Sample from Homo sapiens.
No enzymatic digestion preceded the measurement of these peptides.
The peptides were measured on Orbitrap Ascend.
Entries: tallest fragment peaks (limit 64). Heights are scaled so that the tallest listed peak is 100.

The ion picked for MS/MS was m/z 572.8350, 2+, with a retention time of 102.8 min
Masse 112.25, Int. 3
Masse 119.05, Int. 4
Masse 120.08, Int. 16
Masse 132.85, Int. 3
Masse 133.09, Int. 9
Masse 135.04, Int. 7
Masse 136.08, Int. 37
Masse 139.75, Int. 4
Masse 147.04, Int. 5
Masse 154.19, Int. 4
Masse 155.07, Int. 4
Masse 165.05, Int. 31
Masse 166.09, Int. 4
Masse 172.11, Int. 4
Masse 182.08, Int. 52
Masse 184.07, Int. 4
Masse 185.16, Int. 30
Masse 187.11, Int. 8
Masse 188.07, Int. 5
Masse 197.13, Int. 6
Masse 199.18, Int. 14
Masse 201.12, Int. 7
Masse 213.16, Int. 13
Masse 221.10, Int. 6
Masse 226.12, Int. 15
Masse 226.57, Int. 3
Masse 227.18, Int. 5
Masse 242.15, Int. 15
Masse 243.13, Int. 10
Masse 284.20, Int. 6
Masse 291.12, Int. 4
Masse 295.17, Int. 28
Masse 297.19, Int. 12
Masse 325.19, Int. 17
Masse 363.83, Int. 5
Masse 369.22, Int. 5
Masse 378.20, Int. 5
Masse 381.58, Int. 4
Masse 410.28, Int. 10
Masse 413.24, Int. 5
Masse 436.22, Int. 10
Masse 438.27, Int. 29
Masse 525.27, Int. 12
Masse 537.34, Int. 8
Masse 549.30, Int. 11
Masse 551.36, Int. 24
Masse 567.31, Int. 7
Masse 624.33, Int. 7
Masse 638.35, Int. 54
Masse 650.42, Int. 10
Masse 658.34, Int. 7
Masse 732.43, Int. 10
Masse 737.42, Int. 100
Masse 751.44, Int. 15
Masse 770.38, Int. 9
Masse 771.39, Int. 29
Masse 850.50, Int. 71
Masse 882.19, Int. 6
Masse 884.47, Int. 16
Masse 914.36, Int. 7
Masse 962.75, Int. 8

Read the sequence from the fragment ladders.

The precursor's neutral mass is 1143.655 Da, given m/z 572.8350 and charge 2+.

y ions in order from the C-terminus, measured from water plus a proton (19.018):
y1 182.08: +163.06 = Y
y2 295.17: +113.09 = L/I
y? 732.43: +437.26 = a gap, not read here
Final y -> MH+: 412.23 = a gap, not read here

b series read N-terminus first; origin at a proton (1.007):
b2 213.16: +212.15 = a gap that could be L/I + V
b3 284.20: +71.04 = A
b4 413.24: +129.04 = E
b6 567.31: +154.07 = a gap that could be G + P
b7 638.35: +71.04 = A
b8 737.42: +99.07 = V
b9 850.50: +113.08 = L/I
Subtracting water and the last b ion from MH+: 276.15 = a gap that could be L/I + Y

That gives [212.15]AE[154.07]AVLLY; these steps do not settle the rest. Read L as L or I.

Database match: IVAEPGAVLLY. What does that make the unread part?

The gap of 212.15 is IV, calculated 212.152.
The gap of 154.07 is PG, calculated 154.074.
The whole peptide comes to 1143.654 Da, against 1143.655 measured.

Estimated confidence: 0.99
Fragment ions: y1 (182.08), y2 (295.17), y7 (732.43), b2 (213.16), b3 (284.20), b4 (413.24), b6 (567.31), b7 (638.35), b8 (737.42), b9 (850.50), b6-H2O (549.30), a2 (185.16), LL-CO internal (199.18), PGA internal (226.12), LL internal (227.18), PGAV internal (325.19), PGAVL internal (438.27), PGAVLL internal (551.36), immonium Y (136.08)